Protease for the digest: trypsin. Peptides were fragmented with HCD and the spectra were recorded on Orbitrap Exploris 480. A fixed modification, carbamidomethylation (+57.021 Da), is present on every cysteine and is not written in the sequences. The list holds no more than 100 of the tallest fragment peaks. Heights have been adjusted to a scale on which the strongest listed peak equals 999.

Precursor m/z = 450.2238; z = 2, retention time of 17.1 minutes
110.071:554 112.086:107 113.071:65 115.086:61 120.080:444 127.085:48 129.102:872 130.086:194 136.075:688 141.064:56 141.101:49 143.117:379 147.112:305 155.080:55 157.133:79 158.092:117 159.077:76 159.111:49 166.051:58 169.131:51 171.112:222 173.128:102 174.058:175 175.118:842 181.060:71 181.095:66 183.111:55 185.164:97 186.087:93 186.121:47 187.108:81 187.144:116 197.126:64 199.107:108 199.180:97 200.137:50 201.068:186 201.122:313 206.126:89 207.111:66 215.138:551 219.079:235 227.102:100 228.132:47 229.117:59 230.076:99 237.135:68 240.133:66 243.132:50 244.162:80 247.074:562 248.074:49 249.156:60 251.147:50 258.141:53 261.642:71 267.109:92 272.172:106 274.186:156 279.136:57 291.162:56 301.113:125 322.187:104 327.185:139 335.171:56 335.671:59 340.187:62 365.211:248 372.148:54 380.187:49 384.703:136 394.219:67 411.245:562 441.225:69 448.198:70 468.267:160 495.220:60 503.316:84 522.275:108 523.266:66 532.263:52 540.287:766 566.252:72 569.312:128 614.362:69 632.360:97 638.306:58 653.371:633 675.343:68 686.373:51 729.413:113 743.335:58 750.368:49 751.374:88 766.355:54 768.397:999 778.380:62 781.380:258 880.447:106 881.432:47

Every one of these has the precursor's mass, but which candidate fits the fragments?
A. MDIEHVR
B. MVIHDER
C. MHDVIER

A
The counts of b and y ions that match are 9 for A, 4 for B and 3 for C.

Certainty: 0.99
Peak labels: y1+ (175.118) | y2+ (274.186) | y3+ (411.245) | y4+ (540.287) | y5+ (653.371) | y5++ (327.185) | y6+ (768.397) | y6++ (384.703) | b2+ (247.074) | y1-NH3+ (158.092) | y3-NH3+ (394.219) | y4-H2O+ (522.275) | y4-NH3+ (523.266) | y4-H2O++ (261.642) | y6-NH3+ (751.374) | a2+ (219.079) | int DIEH (495.220) | H immonium (110.071) | R-NH3 immonium (112.086)